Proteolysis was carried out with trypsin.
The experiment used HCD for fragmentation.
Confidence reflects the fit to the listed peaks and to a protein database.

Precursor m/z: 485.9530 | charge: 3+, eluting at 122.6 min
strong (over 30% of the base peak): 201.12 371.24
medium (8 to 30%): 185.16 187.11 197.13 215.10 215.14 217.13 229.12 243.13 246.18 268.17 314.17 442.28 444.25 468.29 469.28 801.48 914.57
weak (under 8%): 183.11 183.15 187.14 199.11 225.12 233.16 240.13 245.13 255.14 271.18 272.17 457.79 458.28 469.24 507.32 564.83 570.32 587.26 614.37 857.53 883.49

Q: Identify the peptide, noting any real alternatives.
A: DIVDVINDKVVVK
Match confidence: 0.99

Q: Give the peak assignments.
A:
246.18 → y2
801.48 → y7
914.57 → y8
457.79 → y8++
507.32 → y9++
564.83 → y10++
614.37 → y11++
229.12 → b2
201.12 → a2
314.17 → int. VDV

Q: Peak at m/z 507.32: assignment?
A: The signal at m/z 507.32 corresponds to y9++, namely the last 9 residues (VINDKVVVK), charge 2+.